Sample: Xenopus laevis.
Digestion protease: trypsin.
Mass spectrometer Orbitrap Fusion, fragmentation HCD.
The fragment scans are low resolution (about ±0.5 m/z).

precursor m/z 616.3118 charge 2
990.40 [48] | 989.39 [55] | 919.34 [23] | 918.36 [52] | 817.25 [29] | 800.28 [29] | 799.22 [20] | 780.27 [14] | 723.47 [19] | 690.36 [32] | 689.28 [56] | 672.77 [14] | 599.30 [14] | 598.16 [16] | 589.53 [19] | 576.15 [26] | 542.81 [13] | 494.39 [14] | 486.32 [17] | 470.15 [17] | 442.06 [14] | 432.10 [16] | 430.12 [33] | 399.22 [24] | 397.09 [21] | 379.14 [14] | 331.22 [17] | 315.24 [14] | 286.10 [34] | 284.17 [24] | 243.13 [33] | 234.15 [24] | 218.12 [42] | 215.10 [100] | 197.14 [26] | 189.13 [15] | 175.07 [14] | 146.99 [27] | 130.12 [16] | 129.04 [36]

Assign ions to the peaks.
146.99 y1, 218.12 y2, 576.15 y5, 689.28 y6, 817.25 y7, 918.36 y8, 989.39 y9, 243.13 b2, 129.04 y1-H2O, 800.28 y7-NH3, 486.32 y9-H2O^2+, 542.81 y10-H2O^2+, 397.09 b4-H2O, 215.10 a2, 286.10 a3, 690.36 y6 isotope, 919.34 y8 isotope

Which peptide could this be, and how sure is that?
ELATQLNDEAK - 99%

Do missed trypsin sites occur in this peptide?
Zero.

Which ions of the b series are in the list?
b2.